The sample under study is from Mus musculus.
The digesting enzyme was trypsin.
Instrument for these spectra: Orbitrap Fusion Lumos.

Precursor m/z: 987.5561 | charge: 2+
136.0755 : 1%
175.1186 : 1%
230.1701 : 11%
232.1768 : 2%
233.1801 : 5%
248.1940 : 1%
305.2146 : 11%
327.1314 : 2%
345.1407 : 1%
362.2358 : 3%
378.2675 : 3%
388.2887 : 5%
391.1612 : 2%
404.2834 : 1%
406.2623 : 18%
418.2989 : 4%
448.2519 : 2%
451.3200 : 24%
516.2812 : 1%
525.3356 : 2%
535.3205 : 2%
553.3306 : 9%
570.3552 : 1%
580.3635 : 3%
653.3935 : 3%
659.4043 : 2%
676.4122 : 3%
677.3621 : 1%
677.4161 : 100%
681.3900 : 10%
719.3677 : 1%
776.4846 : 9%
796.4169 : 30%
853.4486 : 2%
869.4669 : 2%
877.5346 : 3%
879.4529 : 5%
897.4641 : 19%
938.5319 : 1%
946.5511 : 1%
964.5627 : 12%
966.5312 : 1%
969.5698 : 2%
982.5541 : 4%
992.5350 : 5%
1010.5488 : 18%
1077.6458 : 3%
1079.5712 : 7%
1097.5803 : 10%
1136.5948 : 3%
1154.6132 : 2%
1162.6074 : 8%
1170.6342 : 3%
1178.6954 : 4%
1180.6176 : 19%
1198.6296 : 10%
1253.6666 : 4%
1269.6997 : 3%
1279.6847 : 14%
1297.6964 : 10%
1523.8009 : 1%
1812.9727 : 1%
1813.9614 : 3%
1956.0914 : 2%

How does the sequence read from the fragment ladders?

A neutral mass of 1973.098 Da follows from the precursor at m/z 987.5561 with charge 2+.

y series, C-terminal residue first, counted from water plus a proton (19.018):
y1 451.3200: +432.3022 = K(+304.21)
y2 580.3635: +129.0435 = E
y3 677.4161: +97.0526 = P
y4 776.4846: +99.0685 = V
y5 877.5346: +101.0500 = T
y6 964.5627: +87.0281 = S
y7 1077.6458: +113.0831 = L/I
y8 1178.6954: +101.0496 = T
MH+ - last y ion: 795.41 = an unresolved gap

We read the b series from the N-terminus, starting from a proton (1.007):
b1 406.2623: +405.2550 = T with the terminal +304.21
b2 553.3306: +147.0683 = F
b3 681.3900: +128.0594 = Q
b4 796.4169: +115.0269 = D
b5 897.4641: +101.0472 = T
b6 1010.5488: +113.0847 = L/I
b7 1097.5803: +87.0315 = S
b8 1198.6296: +101.0493 = T
b9 1297.6964: +99.0668 = V
b11 1523.8009: +226.1045 = perhaps E + P (order unknown)
Subtracting water and the last b ion from MH+: 432.29 = K(+304.21)

Answer: the peptide is (+304.21)-TFQDTISTVPEK(+304.21), with calculated mass 1973.097 Da. The mass differences alone cannot distinguish L from I.

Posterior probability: 99%
Assigned peaks: 451.3200 (y1); 580.3635 (y2); 677.4161 (y3); 776.4846 (y4); 877.5346 (y5); 964.5627 (y6); 1077.6458 (y7); 1178.6954 (y8); 406.2623 (b1); 553.3306 (b2); 681.3900 (b3); 796.4169 (b4); 897.4641 (b5); 1010.5488 (b6); 1097.5803 (b7); 1198.6296 (b8); 1297.6964 (b9); 1523.8009 (b11); 659.4043 (y3-H2O); 946.5511 (y6-H2O); 535.3205 (b2-H2O); 879.4529 (b5-H2O); 992.5350 (b6-H2O); 1079.5712 (b7-H2O); 1180.6176 (b8-H2O); 1279.6847 (b9-H2O); 378.2675 (a1); 525.3356 (a2); 653.3935 (a3); 869.4669 (a5); 982.5541 (a6); 1170.6342 (a8); 1269.6997 (a9); 327.1314 (internal QDT-H2O); 345.1407 (internal QDT); 391.1612 (internal FQD); 305.2146 (cleaved tag)